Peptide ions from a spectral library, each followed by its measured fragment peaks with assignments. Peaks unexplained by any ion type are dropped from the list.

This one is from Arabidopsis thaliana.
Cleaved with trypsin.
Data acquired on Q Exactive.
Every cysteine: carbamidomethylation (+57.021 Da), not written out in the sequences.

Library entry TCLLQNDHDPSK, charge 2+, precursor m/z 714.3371
129.103 17 y1-H2O
147.113 21 y1
234.092 16 a2
234.147 18 y2
262.087 100 b2
331.199 83 y3
375.171 60 b3
446.226 13 y4
482.165 17 NDHD internal
583.286 29 y5
812.359 30 y7
922.406 14 y8-H2O
923.394 41 y8-NH3
940.420 23 y8
1053.500 49 y9
1097.472 30 b9
1166.588 32 y10
How sure: 0.99

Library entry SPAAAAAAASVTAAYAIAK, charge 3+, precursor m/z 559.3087
129.103 58 y1-H2O
136.077 59 imm Y
147.114 42 y1
157.098 24 a2
173.093 23 TA internal
185.093 30 b2
201.125 28 y2-NH3
218.151 44 y2
306.145 37 AAY internal
331.235 29 y3
377.182 32 AAYA internal
402.274 27 y4
469.242 43 b6
540.281 75 b7
565.338 40 y5
611.319 72 b8
636.375 81 y6
682.355 38 b9
707.413 65 y7
751.376 34 b10-H2O
808.463 100 y8
How sure: 0.99